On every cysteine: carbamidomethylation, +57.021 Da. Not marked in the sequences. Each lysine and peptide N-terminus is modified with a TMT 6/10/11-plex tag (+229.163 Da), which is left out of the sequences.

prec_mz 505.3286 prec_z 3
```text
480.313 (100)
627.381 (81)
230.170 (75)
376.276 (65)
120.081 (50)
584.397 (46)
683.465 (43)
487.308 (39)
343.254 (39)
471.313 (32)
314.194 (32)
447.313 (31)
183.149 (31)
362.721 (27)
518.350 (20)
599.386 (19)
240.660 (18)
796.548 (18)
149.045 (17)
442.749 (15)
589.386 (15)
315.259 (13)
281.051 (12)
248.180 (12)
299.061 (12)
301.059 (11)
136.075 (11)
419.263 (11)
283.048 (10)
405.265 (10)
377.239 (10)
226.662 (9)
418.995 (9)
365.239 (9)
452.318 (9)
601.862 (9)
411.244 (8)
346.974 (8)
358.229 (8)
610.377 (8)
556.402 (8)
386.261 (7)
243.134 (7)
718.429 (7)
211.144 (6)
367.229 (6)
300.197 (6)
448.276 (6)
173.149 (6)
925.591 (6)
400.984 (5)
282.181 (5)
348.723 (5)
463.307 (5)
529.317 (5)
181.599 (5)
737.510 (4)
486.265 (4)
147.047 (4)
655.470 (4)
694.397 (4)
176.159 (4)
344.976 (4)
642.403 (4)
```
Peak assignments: y1 (376.28) | y2 (447.31) | y3 (518.35) | y4 (589.39) | y5 (718.43) | b1 (343.25) | b2 (471.31) | b3 (584.40) | b4 (683.47) | b5 (796.55) | b6 (925.59) | a1 (315.26) | a3 (556.40) | a4 (655.47) | whole tag (230.17)
Sequence: LQLVLEAAAK
Chance of being right: 99%
Lower-ranked matches: none in contention
Mods: only the fixed ones | Molecular formula: C64[13C]8H126N14[15N]2O18 | Monoisotopic mass: 1512.9645 Da | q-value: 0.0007

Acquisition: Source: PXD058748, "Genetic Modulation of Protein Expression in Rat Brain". The sample derives from Rattus norvegicus. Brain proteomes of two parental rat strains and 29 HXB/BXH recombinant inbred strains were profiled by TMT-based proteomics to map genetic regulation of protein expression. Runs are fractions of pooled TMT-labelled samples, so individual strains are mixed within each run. Recorded for this sample: material: whole brain. Cleaved with trypsin. Fragmentation was carried out by HCD, with Orbitrap Fusion as the instrument.